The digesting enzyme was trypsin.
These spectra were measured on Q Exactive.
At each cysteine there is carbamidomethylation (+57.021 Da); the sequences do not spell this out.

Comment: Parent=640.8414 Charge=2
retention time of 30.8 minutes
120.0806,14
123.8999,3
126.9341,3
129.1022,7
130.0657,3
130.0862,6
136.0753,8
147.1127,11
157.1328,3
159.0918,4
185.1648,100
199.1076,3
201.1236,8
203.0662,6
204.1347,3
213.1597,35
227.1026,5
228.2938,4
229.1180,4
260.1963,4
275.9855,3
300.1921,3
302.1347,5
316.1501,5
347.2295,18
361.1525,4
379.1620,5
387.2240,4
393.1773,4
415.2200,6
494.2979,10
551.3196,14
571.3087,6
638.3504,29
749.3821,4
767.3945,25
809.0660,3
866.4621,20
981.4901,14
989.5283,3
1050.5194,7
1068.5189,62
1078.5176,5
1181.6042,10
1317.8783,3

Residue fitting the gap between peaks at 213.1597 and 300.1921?
It works out to 87.0324, which fits serine (S) (residue mass 87.0320).

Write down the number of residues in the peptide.
Number of residues: 12.

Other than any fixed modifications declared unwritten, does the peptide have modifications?
Nope.

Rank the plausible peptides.
  VLSDVESGFSLK (very high, 99%)

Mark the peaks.
y1 +K = 147.1127, y2 +L = 260.1963, y3 +S = 347.2295, y4 +F = 494.2979, y5 +G = 551.3196, y6 +S = 638.3504, y7 +E = 767.3945, y8 +V = 866.4621, y9 +D = 981.4901, y10 +S = 1068.5189, y11 +L = 1181.6042, b2 +VL = 213.1597, b3 +S = 300.1921, b4 +D = 415.2200, y1-H2O = 129.1022, y1-NH3 = 130.0862, y7-H2O = 749.3821, y10-H2O = 1050.5194, a2 = 185.1648, a4 = 387.2240, internal LS = 201.1236, internal SD = 203.0662, internal VE = 229.1180, internal SDV = 302.1347, internal LSD = 316.1501, internal SGFS = 379.1620, immonium F = 120.0806